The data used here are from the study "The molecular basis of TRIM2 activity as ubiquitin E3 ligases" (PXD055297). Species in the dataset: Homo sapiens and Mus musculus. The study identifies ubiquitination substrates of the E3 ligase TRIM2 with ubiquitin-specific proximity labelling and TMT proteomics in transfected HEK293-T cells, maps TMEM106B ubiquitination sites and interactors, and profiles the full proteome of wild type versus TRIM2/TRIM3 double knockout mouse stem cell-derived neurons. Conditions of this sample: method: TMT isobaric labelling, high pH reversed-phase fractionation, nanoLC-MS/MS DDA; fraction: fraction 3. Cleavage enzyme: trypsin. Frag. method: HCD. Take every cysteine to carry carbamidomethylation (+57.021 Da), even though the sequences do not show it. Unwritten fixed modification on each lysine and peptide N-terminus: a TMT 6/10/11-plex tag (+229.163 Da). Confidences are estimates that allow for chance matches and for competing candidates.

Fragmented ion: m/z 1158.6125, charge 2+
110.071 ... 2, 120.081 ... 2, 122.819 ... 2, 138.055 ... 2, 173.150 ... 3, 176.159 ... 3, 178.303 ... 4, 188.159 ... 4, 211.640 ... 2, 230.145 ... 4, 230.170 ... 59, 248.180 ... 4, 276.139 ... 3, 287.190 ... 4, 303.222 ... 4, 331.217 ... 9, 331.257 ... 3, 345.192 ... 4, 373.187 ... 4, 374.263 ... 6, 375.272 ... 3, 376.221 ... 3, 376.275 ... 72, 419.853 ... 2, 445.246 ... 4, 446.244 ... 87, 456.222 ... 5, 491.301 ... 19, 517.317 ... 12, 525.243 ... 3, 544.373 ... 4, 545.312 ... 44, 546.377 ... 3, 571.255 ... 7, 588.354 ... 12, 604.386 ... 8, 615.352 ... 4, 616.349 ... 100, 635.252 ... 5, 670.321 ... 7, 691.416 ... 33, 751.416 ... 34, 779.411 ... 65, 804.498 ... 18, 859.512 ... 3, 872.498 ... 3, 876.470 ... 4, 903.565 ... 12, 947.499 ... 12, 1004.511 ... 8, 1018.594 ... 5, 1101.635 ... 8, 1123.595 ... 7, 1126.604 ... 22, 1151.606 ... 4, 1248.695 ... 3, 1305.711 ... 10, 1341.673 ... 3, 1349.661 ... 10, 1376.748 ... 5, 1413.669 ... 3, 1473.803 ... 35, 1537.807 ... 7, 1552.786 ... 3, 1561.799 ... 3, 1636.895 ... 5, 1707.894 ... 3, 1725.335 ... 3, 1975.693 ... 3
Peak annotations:
  376.28 y1
  491.30 y2
  604.39 y3
  691.42 y4
  804.50 y5
  903.57 y6
  1018.59 y7
  1537.81 y12
  331.22 b1
  446.24 b2
  545.31 b3
  616.35 b4
  779.41 b5
  876.47 b6
  947.50 b7
  1101.64 y8-CH4SO
  1248.70 y9-CH4SO
  1473.80 y12-CH4SO
  1349.66 b11-CH4SO
  1561.80 b13-CH4SO
  303.22 a1
  517.32 a3
  588.35 a4
  751.42 a5
  1126.60 precursor-CH4SO++
  373.19 internal-PAGF
  635.25 internal-PAGFM[Oxidation]D
  120.08 imm F
  230.17 intact tag
Putative peptide: TDVAYPAGFM[Oxidation]DVISIDK - 99%
Modified residues: oxidation on M10
Calculated monoisotopic mass: 2315.2125 Da
Intensity explained: 82%
Cleavages seen: 14 of 16
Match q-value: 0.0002
Source protein: 40S ribosomal protein S4 (Rps4l, Q3V1Z5)
Residues: 78-94
Protein's organism: Mus musculus
Residues whose order the peaks leave open: G8-M10